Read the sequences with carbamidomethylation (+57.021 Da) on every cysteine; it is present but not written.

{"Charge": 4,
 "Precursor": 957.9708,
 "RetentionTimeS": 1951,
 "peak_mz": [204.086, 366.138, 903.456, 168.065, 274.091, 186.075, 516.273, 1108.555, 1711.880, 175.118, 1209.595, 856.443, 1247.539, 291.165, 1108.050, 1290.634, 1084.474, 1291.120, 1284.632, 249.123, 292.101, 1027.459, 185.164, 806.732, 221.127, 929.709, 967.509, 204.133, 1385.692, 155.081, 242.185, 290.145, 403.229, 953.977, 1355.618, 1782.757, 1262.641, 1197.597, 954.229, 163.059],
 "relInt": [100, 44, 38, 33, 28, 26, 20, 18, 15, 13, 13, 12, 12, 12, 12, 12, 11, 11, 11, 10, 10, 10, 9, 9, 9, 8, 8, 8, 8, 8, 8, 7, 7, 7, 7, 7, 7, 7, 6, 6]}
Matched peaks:
y2 204.133
y3 291.165
y6 516.273
y18++ 903.456
y19++ 967.509
b9 1027.459
b10 1084.474
b11 1247.539
b16 1782.757
Peptide: DAGERPCLQGYYTAAELKPVLDRPPQDSNAPGASGK (prob. 90%)
Modifications: only the fixed ones
Monoisotopic mass: 3827.8537 Da
Precursor mass error: +0.1 ppm
Share of listed intensity explained: 21%
Bond coverage: 9 of 35
Cleavage: one end was not made by the enzyme
Order not shown by the fragments: D1-Q9, Y12-E16, P19-A30, P31-A33, G35-K36

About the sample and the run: Digest: trypsin. Fragmented using HCD.